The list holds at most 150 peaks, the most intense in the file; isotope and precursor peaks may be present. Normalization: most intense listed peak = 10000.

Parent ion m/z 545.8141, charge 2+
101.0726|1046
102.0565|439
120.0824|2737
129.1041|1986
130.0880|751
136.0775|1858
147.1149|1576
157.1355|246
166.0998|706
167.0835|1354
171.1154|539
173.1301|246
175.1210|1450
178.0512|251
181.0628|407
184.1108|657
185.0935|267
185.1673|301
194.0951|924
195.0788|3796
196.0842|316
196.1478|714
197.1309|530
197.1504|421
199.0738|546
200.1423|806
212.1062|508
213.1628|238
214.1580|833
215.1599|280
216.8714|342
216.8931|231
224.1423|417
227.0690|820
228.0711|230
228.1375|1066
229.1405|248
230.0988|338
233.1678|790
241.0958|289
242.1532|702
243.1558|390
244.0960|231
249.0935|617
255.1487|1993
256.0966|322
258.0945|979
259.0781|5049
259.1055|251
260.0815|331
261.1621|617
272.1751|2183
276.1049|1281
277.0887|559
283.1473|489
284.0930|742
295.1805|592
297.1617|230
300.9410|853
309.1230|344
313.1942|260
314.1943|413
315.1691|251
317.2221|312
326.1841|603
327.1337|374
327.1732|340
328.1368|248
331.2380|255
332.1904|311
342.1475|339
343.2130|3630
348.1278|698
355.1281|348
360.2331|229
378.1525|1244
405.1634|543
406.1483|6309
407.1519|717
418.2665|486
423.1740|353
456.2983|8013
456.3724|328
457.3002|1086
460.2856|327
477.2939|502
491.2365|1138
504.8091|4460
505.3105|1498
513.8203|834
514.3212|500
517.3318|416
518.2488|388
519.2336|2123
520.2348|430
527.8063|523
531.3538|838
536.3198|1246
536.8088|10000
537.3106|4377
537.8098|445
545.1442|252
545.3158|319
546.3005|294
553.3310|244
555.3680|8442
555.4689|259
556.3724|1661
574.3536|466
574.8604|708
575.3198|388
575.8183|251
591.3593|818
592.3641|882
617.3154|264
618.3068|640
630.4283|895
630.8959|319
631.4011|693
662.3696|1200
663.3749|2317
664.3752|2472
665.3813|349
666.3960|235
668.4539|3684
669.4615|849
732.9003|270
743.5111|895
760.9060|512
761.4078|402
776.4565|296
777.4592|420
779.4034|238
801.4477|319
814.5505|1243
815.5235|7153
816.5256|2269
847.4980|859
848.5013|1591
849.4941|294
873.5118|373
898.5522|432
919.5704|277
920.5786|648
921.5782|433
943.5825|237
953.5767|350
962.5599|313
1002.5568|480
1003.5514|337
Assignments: a1 101.0726, Imm-F 120.0824, y1 175.1210, int LV-CO 185.1673, b2-CH4SO 212.1062, int LV 213.1628, int FL-CO 233.1678, y2-NH3 255.1487, b2-H2O 258.0945, b2-NH3 259.0781, b2-NH3 iso1 260.0815, int FL 261.1621, y2 272.1751, b2 276.1049, y3-NH3 326.1841, y3 343.2130, int FLV 360.2331, b3-H2O 405.1634, b3-NH3 406.1483, b3-NH3 iso1 407.1519, b3 423.1740, y4 456.2983, y4 iso1 457.3002, b4-H2O 518.2488, b4-NH3 519.2336, b4-NH3 iso1 520.2348, parent-H2O^2+ 536.8088, parent-H2O^2+ iso1 537.3106, parent-H2O^2+ iso2 537.8098, y5 555.3680, y5 iso1 556.3724, b5-H2O 617.3154, b5-NH3 618.3068, y6 668.4539, y6 iso1 669.4615, b7-H2O 801.4477, y7 815.5235, y7 iso1 816.5256, y8 962.5599
Rank 1: QM[Oxidation]FLVLAPR
Certainty: 0.99
Theoretical neutral mass: 1089.6005 Da
Precursor error: +12.1 ppm
Matched intensity: 54%
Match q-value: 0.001
Order not fixed by the main ion series: none
Likely also present: M[Oxidation]EALVLTGIK, charge 2, m/z 545.82; its peaks: y1 147.1149, b2 277.0887, y3 317.2221, b3 348.1278, y5 531.3538, y6 630.4283, y7 743.5111, y8 814.5505

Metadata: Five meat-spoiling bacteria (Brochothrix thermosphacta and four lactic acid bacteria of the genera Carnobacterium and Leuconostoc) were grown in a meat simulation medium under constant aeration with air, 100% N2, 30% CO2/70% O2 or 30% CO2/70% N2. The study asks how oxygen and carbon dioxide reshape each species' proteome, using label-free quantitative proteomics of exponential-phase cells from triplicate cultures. Proteins were digested with trypsin. The measurements used Q Exactive HF-X as the mass spectrometer and HCD for fragmentation.